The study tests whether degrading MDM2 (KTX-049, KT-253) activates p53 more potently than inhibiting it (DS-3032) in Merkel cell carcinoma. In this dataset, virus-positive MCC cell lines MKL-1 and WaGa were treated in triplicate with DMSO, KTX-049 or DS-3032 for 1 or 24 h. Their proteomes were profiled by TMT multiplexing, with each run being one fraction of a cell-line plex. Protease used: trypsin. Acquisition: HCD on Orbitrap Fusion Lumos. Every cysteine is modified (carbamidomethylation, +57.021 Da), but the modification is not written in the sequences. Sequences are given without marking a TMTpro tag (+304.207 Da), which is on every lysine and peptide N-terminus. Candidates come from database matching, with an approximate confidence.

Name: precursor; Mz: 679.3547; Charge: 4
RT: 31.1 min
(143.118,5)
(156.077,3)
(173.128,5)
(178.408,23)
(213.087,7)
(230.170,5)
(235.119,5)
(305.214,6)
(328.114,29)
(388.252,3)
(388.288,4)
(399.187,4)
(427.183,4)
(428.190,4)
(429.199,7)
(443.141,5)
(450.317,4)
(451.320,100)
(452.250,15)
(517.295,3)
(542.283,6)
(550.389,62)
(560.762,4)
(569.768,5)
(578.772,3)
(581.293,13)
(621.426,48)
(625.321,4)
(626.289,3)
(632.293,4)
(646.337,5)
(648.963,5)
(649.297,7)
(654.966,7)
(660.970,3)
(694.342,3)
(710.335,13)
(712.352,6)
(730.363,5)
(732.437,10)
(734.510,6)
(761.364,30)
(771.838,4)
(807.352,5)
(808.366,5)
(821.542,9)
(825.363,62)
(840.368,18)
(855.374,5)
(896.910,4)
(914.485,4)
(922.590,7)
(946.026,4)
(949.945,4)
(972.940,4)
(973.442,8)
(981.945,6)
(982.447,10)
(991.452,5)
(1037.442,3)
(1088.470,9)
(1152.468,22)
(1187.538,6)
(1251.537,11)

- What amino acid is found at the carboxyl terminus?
  Lysine, K.

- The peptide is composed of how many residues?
  The peptide is 19 residues long.

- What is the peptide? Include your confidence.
  M[Oxidation]EEDPDDVPHGHITSLAVK [very strong, 99%]

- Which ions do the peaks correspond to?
  213.087 [internal DP] | 235.119 [internal PH] | 305.214 [whole tag] | 328.114 [internal DPD] | 427.183 [internal PDDV] | 429.199 [internal PHGH] | 443.141 [internal DPDD] | 451.320 [y1] | 452.250 [b1] | 517.295 [b2-CH4SO] | 542.283 [internal PHGHI] | 550.389 [y2] | 581.293 [b2] | 621.426 [y3] | 646.337 [b3-CH4SO] | 660.970 [b15+++] | 710.335 [b3] | 732.437 [y11++] | 734.510 [y4] | 761.364 [b4-CH4SO] | 771.838 [b11++] | 807.352 [b4-H2O] | 821.542 [y5] | 825.363 [b4] | 840.368 [b12++] | 896.910 [b13++] | 922.590 [y6] | 973.442 [b6-CH4SO] | 981.945 [b15-H2O++] | 982.447 [b15-H2O++ isotope] | 1037.442 [b6] | 1088.470 [b7-CH4SO] | 1152.468 [b7] | 1187.538 [b8-CH4SO] | 1251.537 [b8]